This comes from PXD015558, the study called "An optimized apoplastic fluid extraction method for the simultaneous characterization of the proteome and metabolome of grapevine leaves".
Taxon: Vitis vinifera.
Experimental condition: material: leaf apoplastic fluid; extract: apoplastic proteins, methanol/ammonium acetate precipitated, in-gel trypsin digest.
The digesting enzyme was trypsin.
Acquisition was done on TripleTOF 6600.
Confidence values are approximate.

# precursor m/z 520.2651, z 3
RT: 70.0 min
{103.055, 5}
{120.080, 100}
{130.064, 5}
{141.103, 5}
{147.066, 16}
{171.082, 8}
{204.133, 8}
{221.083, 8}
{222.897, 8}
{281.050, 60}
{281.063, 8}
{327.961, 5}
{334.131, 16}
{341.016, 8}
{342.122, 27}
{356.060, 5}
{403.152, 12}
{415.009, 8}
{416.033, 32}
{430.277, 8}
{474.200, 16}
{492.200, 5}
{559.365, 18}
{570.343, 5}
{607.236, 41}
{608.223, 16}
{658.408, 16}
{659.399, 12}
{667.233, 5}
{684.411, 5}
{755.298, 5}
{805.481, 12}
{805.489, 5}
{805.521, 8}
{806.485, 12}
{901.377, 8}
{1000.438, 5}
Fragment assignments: [(204.13, "y2 +GK"), (559.37, "y5 +ELL"), (658.41, "y6 +V"), (805.48, "y7 +F"), (171.08, "b2 +[Delta:H(2)C(2)]-SG"), (334.13, "b3 +Y"), (492.20, "b5 +SA"), (607.24, "b6 +D"), (901.38, "b8 +FF"), (1000.44, "b9 +V"), (403.15, "b4-H2O"), (474.20, "b5-H2O"), (120.08, "imm F"), (806.49, "y7 iso1")]
Proposed peptides:
1) [Delta:H(2)C(2)]-SGYSADFFVELLGK (strong)
Modified residues: an acetaldehyde adduct on the N-terminus
Theoretical neutral mass: 1557.7715 Da
Mass error: +1.3 ppm
Intensity explained: 51%
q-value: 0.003
Precursor neutral mass: 1557.773 Da
Order not fixed by the main ion series: S1-G2, S4-A5, E10-L12, G13-K14